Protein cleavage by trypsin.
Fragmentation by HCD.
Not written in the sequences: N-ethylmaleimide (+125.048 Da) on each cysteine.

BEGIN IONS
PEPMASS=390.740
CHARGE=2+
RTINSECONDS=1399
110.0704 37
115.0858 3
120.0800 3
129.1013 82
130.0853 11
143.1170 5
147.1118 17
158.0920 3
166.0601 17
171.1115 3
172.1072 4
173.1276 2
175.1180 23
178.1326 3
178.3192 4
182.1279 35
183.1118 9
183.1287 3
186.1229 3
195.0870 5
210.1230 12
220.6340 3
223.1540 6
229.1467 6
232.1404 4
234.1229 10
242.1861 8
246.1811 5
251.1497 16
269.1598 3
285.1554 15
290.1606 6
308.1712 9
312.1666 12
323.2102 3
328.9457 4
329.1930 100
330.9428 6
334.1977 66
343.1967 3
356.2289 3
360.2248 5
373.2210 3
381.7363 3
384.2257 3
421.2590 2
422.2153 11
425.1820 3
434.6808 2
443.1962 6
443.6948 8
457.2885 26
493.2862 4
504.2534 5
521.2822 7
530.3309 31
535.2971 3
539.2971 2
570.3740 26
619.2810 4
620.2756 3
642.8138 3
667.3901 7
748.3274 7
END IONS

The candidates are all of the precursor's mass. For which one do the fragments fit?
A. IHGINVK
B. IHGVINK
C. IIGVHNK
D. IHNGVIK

Choose A, IHGINVK. A count of matched b and y ions gives 10 for A, 6 for B, 3 for C and 7 for D.

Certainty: 0.98
Fragment annotation: 147.1118 (y1); 246.1811 (y2); 360.2248 (y3); 530.3309 (y5); 667.3901 (y6); 334.1977 (y6^2); 251.1497 (b2); 308.1712 (b3); 421.2590 (b4); 535.2971 (b5); 129.1013 (y1-18); 130.0853 (y1-17); 343.1967 (y3-17); 290.1606 (b3-18); 223.1540 (a2); 381.7363 (prec-18^2); 285.1554 (internal GIN); 384.2257 (internal GINV); 422.2153 (internal HGIN); 110.0704 (Imm-H)